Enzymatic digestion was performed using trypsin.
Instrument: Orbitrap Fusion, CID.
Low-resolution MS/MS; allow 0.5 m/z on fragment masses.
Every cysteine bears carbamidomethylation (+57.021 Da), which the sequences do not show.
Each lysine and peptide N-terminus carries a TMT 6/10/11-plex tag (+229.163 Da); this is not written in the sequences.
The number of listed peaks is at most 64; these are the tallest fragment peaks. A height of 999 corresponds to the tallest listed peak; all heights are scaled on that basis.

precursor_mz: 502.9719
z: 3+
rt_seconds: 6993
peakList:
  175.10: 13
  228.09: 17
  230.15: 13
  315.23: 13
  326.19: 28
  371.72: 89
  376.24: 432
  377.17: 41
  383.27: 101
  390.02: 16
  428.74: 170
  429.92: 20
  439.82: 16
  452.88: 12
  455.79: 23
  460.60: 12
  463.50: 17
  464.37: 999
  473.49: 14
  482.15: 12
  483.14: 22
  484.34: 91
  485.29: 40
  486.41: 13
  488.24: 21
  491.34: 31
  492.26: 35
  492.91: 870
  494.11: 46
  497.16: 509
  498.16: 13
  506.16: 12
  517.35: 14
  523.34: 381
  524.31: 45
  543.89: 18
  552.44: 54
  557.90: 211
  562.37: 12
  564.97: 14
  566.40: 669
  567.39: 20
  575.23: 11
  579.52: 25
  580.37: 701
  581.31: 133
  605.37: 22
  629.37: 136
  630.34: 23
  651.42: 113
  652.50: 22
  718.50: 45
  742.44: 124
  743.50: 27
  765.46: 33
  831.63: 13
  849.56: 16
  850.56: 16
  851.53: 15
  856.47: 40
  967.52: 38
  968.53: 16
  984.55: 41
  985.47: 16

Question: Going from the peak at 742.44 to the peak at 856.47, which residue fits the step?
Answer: Observed difference: 114.03. Matching residue: asparagine (N). Residue mass: 114.04.

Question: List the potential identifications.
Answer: SLAGALNAGFK [99%]

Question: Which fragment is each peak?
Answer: b8 2+ 464.37, b9 2+ 492.91, y3 580.37, b10 2+ 566.40, p-H2O 3+ 497.16, y1 376.24, y2 523.34, b7 2+ 428.74, b5 629.37, y3 isotope 581.31, b6 742.44, y4 651.42, y5 2+ 383.27, b6 2+ 371.72, y2 isotope 524.31, y1 isotope 377.17, b9 984.55, b7 856.47, b9-NH3 967.52, y5 765.46, y4 2+ 326.19, b6 isotope 743.50, b5 isotope 630.34, y4 isotope 652.50, b9 isotope 985.47, b9-NH3 isotope 968.53

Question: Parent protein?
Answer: Glial fibrillary acidic protein (GFAP, P14136), residues 53 to 63.

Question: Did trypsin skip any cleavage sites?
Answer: There are none.